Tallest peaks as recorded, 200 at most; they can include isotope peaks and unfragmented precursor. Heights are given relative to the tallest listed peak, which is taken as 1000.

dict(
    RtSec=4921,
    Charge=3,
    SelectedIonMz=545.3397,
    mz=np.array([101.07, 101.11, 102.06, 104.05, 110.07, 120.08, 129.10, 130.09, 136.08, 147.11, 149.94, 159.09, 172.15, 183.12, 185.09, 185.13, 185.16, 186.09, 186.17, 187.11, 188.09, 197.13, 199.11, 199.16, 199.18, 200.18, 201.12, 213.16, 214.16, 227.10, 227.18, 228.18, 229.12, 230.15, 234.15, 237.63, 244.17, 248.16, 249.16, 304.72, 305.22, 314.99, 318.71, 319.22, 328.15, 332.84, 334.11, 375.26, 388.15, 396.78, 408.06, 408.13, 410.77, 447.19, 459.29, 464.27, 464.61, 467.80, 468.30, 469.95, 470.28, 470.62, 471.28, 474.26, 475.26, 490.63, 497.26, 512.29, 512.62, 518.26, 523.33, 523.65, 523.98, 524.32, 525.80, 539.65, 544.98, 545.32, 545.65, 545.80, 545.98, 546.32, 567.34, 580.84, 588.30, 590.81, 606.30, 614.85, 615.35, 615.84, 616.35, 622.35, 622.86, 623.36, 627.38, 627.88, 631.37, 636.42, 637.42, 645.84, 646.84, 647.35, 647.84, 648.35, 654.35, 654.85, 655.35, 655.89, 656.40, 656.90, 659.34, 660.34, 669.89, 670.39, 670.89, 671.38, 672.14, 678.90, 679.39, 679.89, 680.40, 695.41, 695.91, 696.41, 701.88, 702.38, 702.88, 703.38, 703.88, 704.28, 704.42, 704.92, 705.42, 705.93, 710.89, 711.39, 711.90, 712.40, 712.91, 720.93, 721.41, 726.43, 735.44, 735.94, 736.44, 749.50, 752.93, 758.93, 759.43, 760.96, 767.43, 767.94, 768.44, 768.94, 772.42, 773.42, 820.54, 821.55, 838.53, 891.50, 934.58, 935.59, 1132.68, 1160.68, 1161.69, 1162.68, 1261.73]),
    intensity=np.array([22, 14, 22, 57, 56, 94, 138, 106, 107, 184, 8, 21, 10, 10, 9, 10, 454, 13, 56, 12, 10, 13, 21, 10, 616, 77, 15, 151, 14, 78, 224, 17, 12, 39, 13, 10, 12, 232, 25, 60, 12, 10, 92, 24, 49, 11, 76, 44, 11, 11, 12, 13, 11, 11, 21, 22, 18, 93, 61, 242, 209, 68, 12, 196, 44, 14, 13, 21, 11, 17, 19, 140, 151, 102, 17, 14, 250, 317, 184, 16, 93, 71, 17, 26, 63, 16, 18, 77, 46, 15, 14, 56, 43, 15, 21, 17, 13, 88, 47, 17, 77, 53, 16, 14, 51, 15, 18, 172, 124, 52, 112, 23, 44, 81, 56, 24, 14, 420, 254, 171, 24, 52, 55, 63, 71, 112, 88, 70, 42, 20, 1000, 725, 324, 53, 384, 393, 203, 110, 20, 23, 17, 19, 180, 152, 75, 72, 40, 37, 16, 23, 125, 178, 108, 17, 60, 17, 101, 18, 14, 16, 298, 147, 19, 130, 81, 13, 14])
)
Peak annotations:
y1 +K 147.11
y2 +T 248.16
y4 +PE 474.26
y4^2 237.63
y5 +N 588.30
y6 +A 659.34
y7 +I 772.42
y11^2 627.38
y12^2 +G 655.89
y13^2 +P 704.42
y13^3 469.95
y14^2 +L 760.96
b2 +IL 227.18
b6 636.42
b6^2 318.71
b7 +I 749.50
b7^2 375.26
y1-H2O 129.10
y1-NH3 130.09
y2-H2O 230.15
y4-NH3^2 229.12
y13-H2O^2 695.41
y13-NH3^2 695.91
b14-H2O^2 735.44
a2 199.18
int IA 185.13
int AN 186.09
int PE-CO 199.11
int PE 227.10
int PET 328.15
int PGVRI 523.33
immonium K 101.11
immonium E 102.06
a2 isotope 200.18
b2 isotope 228.18
y2 isotope 249.16
b6^2 isotope 319.22
y13^3 isotope 470.28
y13^3 2nd isotope 470.62
y4 isotope 475.26
y11^2 isotope 627.88
b6 isotope 637.42
y12^2 isotope 656.40
y12^2 2nd isotope 656.90
y6 isotope 660.34
y13^2 isotope 704.92
y13^2 2nd isotope 705.42
y13^2 3rd isotope 705.93
b14-H2O^2 isotope 735.94
b14-H2O^2 2nd isotope 736.44
y7 isotope 773.42
Match: ILPGVRIIIANPETK (near certain)
Molecular formula: C75H132N20O20
Calculated mass: 1632.9927 Da
Mass error: +2.8 ppm
Explained intensity: 45%
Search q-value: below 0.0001
Protein: Disco interacting protein 2 homolog C (Dip2c, E9PWR4)
Location: 1350-1364
Organism: Mus musculus
Measured neutral mass: 1632.997 Da
Stretches of unproven order: V5-R6, P12-E13

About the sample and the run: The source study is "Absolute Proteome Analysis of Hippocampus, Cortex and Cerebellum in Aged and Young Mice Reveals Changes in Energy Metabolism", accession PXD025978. Sample organism: Mus musculus. Sample details: strain: C57BL/10J; extract: SDS lysate, MED FASP LysC and trypsin digest. Digested with trypsin. Acquired on Q Exactive HF with HCD.